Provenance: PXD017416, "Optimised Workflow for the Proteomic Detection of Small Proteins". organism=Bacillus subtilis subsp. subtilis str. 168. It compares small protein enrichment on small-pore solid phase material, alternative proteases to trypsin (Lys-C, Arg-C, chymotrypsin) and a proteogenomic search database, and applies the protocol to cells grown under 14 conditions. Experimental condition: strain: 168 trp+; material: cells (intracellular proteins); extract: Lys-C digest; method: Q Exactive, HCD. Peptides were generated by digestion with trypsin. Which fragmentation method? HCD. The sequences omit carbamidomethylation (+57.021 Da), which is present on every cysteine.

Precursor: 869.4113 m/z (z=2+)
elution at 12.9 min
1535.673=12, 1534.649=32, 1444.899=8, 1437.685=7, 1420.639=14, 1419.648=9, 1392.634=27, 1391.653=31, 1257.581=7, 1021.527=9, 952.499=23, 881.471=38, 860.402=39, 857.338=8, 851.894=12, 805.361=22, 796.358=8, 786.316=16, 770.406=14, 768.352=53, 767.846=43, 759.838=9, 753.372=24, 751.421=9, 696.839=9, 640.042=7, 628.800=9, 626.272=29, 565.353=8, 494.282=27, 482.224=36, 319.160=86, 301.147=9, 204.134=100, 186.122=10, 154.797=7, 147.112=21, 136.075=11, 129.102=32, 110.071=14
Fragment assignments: {"y1 +K": 147.112, "y2 +G": 204.134, "y3 +N(deam)": 319.160, "y4 +Y": 482.224, "y6 +GS": 626.272, "y7 +C": 786.316, "y8 +A": 857.338, "b4": 494.282, "b6 +VC": 753.372, "b7 +K": 881.471, "b8 +A": 952.499, "b11++ +CGS": 628.800, "b12 +Y": 1419.648, "b13++ +N(deam)": 767.846, "b14++ +G": 796.358, "y1-H2O": 129.102, "y2-H2O": 186.122, "y3-H2O": 301.147, "a12": 1391.653, "prec-H2O++": 860.402, "H immonium": 110.071, "Y immonium": 136.075, "b13++ 13C": 768.352}
Proposed sequence: LSHRVCKACGSYN(deam)GK
Confidence: 99%
Alternatives: none
Modifications: deamidation on N13
Elemental formula: C71H116N24O23S2
Explained intensity: 76%
Source protein: Large ribosomal subunit protein bL32 (rpmF, O34687)
Species: Bacillus subtilis
Order not shown by the fragments: L1-R4, V5-C6, G10-S11